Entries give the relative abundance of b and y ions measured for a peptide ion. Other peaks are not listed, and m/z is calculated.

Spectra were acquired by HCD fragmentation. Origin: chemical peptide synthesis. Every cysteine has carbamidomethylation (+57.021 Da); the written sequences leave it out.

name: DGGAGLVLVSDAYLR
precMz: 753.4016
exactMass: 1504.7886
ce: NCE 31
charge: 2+
MZ: [173.056, 175.119, 230.077, 288.203, 301.114, 358.136, 451.266, 471.220, 522.303, 570.288, 637.330, 683.372, 724.362, 782.441, 823.431, 936.515, 1035.583, 1148.667, 1205.689]
ab: [4, 9, 31, 4, 10, 30, 5, 39, 22, 20, 11, 9, 53, 2, 57, 100, 72, 9, 21]
annotation: ["b2", "y1", "b3", "y2", "b4", "b5", "y3", "b6", "y4", "b7", "y5", "b8", "y6", "b9", "y7", "y8", "y9", "y10", "y11"]

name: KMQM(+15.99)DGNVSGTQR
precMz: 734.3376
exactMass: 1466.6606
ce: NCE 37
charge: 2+
MZ: [175.119, 260.143, 303.178, 388.201, 404.225, 461.247, 548.279, 647.347, 650.264, 761.390, 818.411, 920.396, 933.438, 1080.474, 1208.532, 1339.573]
ab: [20, 15, 8, 14, 4, 24, 64, 29, 6, 12, 100, 3, 67, 15, 9, 6]
annotation: ["y1", "b2", "y2", "b3", "y3", "y4", "y5", "y6", "b5", "y7", "y8", "b8", "y9", "y10", "y11", "y12"]

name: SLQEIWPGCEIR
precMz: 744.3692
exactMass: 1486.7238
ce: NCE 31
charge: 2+
MZ: [175.119, 201.123, 288.203, 329.182, 366.179, 417.246, 458.225, 459.219, 571.309, 577.276, 634.298, 644.311, 731.350, 757.388, 917.430, 1030.514, 1159.556, 1287.615]
ab: [7, 10, 7, 12, 4, 1, 27, 4, 5, 2, 8, 1, 100, 4, 78, 25, 21, 5]
annotation: ["y1", "b2", "y2", "b3", "y6++", "y3", "b4", "y7++", "b5", "y4", "y5", "y10++", "y6", "b6", "y7", "y8", "y9", "y10"]

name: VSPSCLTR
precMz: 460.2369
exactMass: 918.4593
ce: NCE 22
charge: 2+
MZ: [187.108, 367.187, 410.703, 549.281, 636.313, 733.366, 820.398]
ab: [11, 100, 9, 2, 3, 25, 3]
annotation: ["b2", "y6++", "y7++", "y4", "y5", "y6", "y7"]